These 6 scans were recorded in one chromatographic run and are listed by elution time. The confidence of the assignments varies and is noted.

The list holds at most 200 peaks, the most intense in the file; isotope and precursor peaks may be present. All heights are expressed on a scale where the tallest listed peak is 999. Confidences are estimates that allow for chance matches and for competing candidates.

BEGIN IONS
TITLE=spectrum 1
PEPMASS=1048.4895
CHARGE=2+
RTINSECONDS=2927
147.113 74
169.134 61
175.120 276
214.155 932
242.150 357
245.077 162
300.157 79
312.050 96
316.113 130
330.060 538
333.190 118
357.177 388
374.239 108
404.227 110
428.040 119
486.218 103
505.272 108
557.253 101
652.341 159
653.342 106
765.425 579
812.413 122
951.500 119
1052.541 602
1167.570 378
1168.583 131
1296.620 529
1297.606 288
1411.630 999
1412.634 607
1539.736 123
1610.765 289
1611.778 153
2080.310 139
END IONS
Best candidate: [Carbamidomethyl]-AIDEAKDEDTADIFTAASR (more likely than not, 75%); another sequence or form (less likely, 25%)
Assignments:
ion	m/z
y1	175.120
y3	333.190
y4	404.227
y5	505.272
y6	652.341
y7	765.425
y9	951.500
y10	1052.541
y11	1167.570
y12	1296.620
y13	1411.630
y14	1539.736
y15	1610.765
b2	242.150
b3	357.177
b4	486.218
b5	557.253
a2	214.155
int(DE)	245.077
int(ADI)	300.157
int(DEA)	316.113
y6 iso1	653.342
y11 iso1	1168.583
y13 iso1	1412.634
y15 iso1	1611.778

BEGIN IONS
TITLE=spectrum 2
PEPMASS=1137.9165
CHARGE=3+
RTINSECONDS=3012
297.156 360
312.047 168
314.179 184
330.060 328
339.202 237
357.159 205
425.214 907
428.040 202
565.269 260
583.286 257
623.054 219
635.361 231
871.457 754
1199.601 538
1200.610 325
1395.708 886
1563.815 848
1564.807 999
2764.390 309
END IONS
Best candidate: SAPQAQPIQPMQTQTIQPAPVAQEPVQTVN[Deamidated]GR (about even, 60%); another sequence or form (about even, 40%)
Assignments:
ion	m/z
y8	871.457
y11	1199.601
y13	1395.708
y15	1563.815
b6	583.286
b6-H2O	565.269
int(APQ)	297.156
int(QPI)	339.202
int(QPM)	357.159
int(PQAQ)	425.214
y11 iso1	1200.610
y15 iso1	1564.807

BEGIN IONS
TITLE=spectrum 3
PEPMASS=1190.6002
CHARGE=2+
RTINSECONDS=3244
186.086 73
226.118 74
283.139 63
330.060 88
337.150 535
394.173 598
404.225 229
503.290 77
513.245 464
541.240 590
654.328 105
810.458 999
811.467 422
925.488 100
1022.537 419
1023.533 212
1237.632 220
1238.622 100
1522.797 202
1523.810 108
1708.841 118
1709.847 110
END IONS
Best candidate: EPQGFIADATINTPN[Deamidated]GHLVASAR (highly likely, 90%)
Backbone bonds with an ion: 8 of 22
Protein's organism: Klebsiella pneumoniae
Order not shown by the fragments: E1-I6, A7-D8, A9-I11, N12-T13, G16-L18, A20-R23
Assignments:
ion	m/z
y4	404.225
y5	503.290
y8	810.458
y9	925.488
y10	1022.537
y12	1237.632
y15	1522.797
y17	1708.841
b3-H2O	337.150
b4-H2O	394.173
b5-H2O	541.240
b6-H2O	654.328
int(QG)	186.086
int(PQ)	226.118
int(PQG)	283.139
y8 iso1	811.467
y10 iso1	1023.533
y15 iso1	1523.810
y17 iso1	1709.847

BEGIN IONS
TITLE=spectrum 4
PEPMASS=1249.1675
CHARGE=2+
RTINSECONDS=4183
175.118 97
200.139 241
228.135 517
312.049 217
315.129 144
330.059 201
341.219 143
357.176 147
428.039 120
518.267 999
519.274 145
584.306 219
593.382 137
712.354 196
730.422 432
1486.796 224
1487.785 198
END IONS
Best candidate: [Carbamidomethyl]-VALQDAGLSVSDINDVILVGGQTR (about even, 40%); another sequence or form (about even, 60%)
Assignments:
ion	m/z
y1	175.118
y5	518.267
y7	730.422
y14	1486.796
b2	228.135
b3	341.219
b5	584.306
b7	712.354
a2	200.139
int(QDA)	315.129
int(LQD)	357.176
y5 iso1	519.274

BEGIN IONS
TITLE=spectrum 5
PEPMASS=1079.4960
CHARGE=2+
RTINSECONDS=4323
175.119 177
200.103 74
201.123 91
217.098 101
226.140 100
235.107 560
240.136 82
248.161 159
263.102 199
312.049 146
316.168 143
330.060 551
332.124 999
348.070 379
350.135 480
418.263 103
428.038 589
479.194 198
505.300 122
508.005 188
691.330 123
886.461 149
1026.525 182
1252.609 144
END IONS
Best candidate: DFSFISQQN[Deamidated]GM[Oxidation]FSFSGLTK (more likely than not, 75%); DFSFISQQ[Deamidated]NGM[Oxidation]FSFSGLTK (less likely, 5%); another sequence or form (less likely, 20%)
Assignments for the first candidate:
ion	m/z
y2	248.161
y4	418.263
y5	505.300
y8	886.461
b2	263.102
b3	350.135
y10-CH4SO	1026.525
b3-H2O	332.124
b4-H2O	479.194
a2	235.107
int(IS)	201.123

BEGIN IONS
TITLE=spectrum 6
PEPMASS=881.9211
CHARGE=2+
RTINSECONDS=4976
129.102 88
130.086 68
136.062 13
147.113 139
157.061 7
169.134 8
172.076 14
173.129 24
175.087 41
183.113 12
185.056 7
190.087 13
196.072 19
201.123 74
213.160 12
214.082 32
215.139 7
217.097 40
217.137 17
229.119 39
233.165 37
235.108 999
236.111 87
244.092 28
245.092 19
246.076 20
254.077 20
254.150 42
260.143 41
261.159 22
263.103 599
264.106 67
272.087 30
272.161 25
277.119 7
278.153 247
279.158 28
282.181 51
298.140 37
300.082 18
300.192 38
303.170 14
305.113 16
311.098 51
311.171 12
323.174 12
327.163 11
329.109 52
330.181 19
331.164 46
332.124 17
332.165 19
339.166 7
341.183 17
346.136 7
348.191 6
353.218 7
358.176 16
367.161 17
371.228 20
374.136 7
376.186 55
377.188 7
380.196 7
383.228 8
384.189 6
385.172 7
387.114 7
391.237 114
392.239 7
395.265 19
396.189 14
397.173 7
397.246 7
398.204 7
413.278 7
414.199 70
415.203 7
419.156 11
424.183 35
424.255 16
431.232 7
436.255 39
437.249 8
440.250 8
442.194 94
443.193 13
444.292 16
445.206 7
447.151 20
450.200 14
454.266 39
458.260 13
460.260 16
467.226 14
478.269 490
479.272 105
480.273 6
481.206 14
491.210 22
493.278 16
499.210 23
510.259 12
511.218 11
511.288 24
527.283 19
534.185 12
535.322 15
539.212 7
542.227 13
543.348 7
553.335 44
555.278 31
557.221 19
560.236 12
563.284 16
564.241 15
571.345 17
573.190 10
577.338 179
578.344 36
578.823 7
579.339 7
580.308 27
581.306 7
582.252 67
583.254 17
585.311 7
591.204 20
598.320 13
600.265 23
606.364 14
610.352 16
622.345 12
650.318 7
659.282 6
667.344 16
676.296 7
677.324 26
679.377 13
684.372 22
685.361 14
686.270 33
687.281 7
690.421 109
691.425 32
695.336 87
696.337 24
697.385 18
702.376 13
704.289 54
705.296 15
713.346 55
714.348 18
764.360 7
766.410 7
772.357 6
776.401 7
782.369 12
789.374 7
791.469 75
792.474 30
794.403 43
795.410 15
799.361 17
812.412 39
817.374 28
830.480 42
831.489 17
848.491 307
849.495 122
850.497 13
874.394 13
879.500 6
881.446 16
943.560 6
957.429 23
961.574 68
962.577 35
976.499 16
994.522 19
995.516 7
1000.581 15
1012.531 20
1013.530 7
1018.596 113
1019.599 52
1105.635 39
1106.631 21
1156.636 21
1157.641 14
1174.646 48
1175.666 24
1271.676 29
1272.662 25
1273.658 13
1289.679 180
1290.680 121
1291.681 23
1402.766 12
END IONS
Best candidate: DFIDS[Phospho]SGLGTLVSLMK (highly likely, 90%); DFIDSS[Phospho]GLGTLVSLMK (less likely, 5%)
Positional isomers that this scan does not fully resolve.
Backbone bonds with an ion: 14 of 15
Order not shown by the fragments: D1-F2
Assignments for the first candidate:
ion	m/z
y1	147.113
y2	278.153
y3	391.237
y4	478.269
y5	577.338
y6	690.421
y7	791.469
y8	848.491
y9	961.574
y10	1018.596
y11	1105.635
b2	263.103
b3	376.186
b4	491.210
y1-H2O	129.102
y1-NH3	130.086
y2-H2O	260.143
y4-H2O	460.260
y8-H2O	830.480
y9-H2O	943.560
y10-H2O	1000.581
y12-H3PO4	1174.646
y13-H3PO4	1289.679
y14-H3PO4	1402.766
b2-H2O	245.092
b3-H2O	358.176
b5-H3PO4	560.236
b7-H3PO4	704.289
b8-H3PO4	817.374
b9-H3PO4	874.394
a2	235.108
a3	348.191
int(SL-CO)	173.129
int(SL-H2O)	183.113
int(SL)	201.123
int(LV)	213.160
int(TL)	215.139
int(ID)	229.119
int(FI-CO)	233.165
int(LGT-H2O)	254.150
int(FI)	261.159
int(LGT)	272.161
int(LVS-H2O)	282.181
int(LVS)	300.192
int(SLM)	332.165
int(GTLV)	371.228
int(LVSL)	413.278
int(VSLM)	431.232
a2 iso1	236.111
b2 iso1	264.106
y2 iso1	279.158
b3 iso1	377.188
y3 iso1	392.239
y4 iso1	479.272
y4 iso2	480.273
y5 iso1	578.344
y6 iso1	691.425
b7-H3PO4 iso1	705.296
y7 iso1	792.474
y8-H2O iso1	831.489
y8 iso1	849.495
y8 iso2	850.497
y9 iso1	962.577
y10 iso1	1019.599
y11 iso1	1106.631
y13-H3PO4 iso1	1290.680
y13-H3PO4 iso2	1291.681

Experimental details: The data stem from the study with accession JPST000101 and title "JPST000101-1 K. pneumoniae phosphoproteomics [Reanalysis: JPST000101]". The sample under study is from Klebsiella pneumoniae. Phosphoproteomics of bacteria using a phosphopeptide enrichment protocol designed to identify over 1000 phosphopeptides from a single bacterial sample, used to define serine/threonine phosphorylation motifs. Recorded for this sample: extract: phosphopeptide enrichment. Protein digestion was performed with trypsin. The experiment used TripleTOF 5600 as its mass spectrometer.